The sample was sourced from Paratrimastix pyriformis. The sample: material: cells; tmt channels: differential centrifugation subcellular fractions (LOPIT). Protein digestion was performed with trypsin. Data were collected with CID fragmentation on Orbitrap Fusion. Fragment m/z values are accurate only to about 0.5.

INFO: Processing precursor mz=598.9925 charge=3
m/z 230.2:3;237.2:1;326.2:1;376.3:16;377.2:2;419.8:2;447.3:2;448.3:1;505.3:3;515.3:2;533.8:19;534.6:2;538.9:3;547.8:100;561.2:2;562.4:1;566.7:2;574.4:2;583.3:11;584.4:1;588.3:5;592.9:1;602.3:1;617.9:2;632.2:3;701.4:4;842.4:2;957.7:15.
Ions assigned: y1+ +K(+229.16) (376.3), y2+ +E (505.3), y4+ +VP (701.4), y7++ +LDH (533.8), b3+ +(+229.16)-DSE (561.2), b4+ +A (632.2), b6+ +PL (842.4), b8++ +DH (547.8), b8-H2O++ (538.9), b9-H2O++ (588.3), y1+ M+1 (377.2), b3+ M+1 (562.4)
Best match: (+229.16)-DSEAPLDHVPEK(+229.16)
Confidence: near certain
Modified residues: a TMT 6/10/11-plex tag on the N-terminus and a TMT 6/10/11-plex tag on K12
Molecular formula: C73[13C]8H129N17[15N]2O26
Calculated mass: 1793.9565 Da
Precursor error: -0.5 ppm
Intensity explained: 77%
Bond coverage: 7 of 11
Observed mass: 1793.956 Da